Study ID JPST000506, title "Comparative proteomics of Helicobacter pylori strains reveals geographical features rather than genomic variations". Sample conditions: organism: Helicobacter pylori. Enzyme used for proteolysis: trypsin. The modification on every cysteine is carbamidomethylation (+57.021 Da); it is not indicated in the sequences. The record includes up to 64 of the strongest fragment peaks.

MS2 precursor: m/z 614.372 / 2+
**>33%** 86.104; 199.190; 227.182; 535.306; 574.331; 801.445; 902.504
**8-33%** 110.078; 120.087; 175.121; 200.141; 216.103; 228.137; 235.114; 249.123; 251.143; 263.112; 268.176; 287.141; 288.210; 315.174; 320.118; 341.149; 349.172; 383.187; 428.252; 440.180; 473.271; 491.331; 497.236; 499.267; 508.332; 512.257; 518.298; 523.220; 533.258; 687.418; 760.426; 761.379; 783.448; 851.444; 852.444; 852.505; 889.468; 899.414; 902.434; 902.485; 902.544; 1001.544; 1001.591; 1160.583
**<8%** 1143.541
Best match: LIVTNLSQAIR, probability 0.99
PTMs: none
Molecular formula: C54H98N16O16
Monoisotopic mass: 1226.7347 Da
Measured neutral mass: 1226.729 Da
Stretches of unproven order: S7-A9
Labelled peaks: 175.121 [y1], 199.190 [a2], 227.182 [b2], 287.141 [internal SQA], 288.210 [y2], 315.174 [internal VTN], 428.252 [internal IVTN], 574.331 [y5], 687.418 [y6], 783.448 [y7-H2O], 801.445 [y7], 852.505 [b8-NH3], 902.504 [y8], 1001.591 [y9]